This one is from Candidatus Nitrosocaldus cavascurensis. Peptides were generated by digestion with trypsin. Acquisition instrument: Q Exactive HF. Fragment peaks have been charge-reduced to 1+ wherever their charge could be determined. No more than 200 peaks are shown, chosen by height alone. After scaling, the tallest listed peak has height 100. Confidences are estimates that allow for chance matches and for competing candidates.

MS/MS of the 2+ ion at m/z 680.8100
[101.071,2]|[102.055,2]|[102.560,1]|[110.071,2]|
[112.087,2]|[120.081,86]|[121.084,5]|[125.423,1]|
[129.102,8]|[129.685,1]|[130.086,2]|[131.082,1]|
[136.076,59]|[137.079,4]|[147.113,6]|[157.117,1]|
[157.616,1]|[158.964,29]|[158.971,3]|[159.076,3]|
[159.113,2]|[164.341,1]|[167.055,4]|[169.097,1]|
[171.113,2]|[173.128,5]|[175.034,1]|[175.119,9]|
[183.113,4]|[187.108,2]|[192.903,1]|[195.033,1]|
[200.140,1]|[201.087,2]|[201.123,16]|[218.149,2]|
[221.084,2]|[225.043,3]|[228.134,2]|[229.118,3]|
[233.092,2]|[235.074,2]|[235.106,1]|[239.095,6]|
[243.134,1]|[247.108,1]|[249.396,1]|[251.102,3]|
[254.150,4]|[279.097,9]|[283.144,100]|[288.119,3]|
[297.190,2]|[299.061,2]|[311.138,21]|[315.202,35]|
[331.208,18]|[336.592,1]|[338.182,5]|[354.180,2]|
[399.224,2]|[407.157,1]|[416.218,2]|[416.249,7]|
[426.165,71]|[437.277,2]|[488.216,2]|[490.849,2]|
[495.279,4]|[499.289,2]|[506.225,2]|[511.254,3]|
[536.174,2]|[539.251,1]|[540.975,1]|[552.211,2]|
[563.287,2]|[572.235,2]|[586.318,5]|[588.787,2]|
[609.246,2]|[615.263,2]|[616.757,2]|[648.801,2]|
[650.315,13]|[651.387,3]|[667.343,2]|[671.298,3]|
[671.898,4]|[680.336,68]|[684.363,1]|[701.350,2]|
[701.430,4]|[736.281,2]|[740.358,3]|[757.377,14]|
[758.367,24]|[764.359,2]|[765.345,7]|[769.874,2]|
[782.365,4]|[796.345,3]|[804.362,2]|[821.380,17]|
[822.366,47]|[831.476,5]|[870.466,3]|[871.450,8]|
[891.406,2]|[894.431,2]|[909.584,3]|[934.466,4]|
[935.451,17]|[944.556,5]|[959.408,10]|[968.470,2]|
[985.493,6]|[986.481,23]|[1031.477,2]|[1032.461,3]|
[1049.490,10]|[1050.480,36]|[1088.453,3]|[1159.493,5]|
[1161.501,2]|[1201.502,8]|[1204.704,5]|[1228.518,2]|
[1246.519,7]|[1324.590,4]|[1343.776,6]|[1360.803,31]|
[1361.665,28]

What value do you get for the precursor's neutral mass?
First m/z − 1.00728, then × 2: 1359.605 Da.

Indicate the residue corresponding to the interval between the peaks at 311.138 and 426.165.
Gap 115.027: aspartate (D), residue mass 115.027.

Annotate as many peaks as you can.
147.113 [y1]; 218.149 [y2]; 315.202 [y3]; 416.249 [y4]; 563.287 [y5]; 650.315 [y6]; 765.345 [y7]; 822.366 [y8]; 935.451 [y9]; 1050.480 [y10]; 311.138 [b2]; 426.165 [b3]; 539.251 [b4]; 129.102 [y1-H2O]; 130.086 [y1-NH3]; 200.140 [y2-H2O]; 201.123 [y2-NH3]; 297.190 [y3-H2O]; 399.224 [y4-NH3]; 499.289 [y5-CH4SO]; 586.318 [y6-CH4SO]; 701.350 [y7-CH4SO]; 758.367 [y8-CH4SO]; 804.362 [y8-H2O]; 871.450 [y9-CH4SO]; 986.481 [y10-CH4SO]; 1032.461 [y10-H2O]; 283.144 [a2]; 511.254 [a4]; 169.097 [internal PA]; 171.113 [internal IG]; 229.118 [internal DI]; 235.074 [internal SM(ox)]; 251.102 [internal YD-CO]; 279.097 [internal YD]; 120.081 [imm(F)]; 136.076 [imm(Y)]; 121.084 [imm(F) 13C]; 137.079 [imm(Y) 13C]

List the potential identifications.
FYDIGN(deam)SM(ox)TPAK - 0.98

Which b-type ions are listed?
b2, b3 and b4.